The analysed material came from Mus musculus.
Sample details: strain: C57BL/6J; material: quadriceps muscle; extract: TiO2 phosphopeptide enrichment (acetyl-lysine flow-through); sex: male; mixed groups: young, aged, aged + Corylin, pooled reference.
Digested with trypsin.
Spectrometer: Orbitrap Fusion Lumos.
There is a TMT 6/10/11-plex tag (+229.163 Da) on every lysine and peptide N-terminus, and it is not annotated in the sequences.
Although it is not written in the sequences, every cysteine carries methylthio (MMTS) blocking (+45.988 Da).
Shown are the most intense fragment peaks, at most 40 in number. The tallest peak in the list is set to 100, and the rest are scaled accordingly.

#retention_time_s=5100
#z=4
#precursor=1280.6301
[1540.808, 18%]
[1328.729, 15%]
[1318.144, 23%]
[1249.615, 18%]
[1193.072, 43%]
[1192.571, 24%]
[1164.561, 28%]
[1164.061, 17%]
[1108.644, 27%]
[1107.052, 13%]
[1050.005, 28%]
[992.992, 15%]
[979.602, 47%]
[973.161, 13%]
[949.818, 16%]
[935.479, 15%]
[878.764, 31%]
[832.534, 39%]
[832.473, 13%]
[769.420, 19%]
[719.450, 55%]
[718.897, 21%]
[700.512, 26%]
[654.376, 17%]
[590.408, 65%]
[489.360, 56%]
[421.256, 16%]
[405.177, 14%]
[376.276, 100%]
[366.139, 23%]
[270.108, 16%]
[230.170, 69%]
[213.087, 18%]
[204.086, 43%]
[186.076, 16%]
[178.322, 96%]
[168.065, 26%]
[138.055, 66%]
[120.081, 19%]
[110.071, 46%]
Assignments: 110.07 (imm H), 120.08 (imm F), 213.09 (int. DP), 230.17 (tag ion), 270.11 (int. PDG), 376.28 (y1), 421.26 (int. GIHI), 489.36 (y2), 590.41 (y3), 654.38 (b7 2+), 700.51 (b2), 718.90 (b8 2+), 719.45 (y4), 769.42 (b9 2+), 832.53 (y5), 878.76 (b18 3+), 973.16 (b21 3+), 979.60 (y6), 1050.01 (b13 2+), 1108.64 (y7), 1164.06 (b15 2+), 1164.56 (b15 2+ isotope), 1192.57 (b16 2+), 1193.07 (b16 2+ isotope), 1328.73 (y9), 1540.81 (y11)
Leading candidate: LKPESMYETW[Oxidation]EDDLDGIHIVAFAEEADPDGYEFLETLK
Match probability: 80%
Close rivals: LKPESM[Oxidation]YETWEDDLDGIHIVAFAEEADPDGYEFLETLK - 10%
Same sequence; the site is what is uncertain.
Organism: Mus musculus; Neutral mass: 5118.491 Da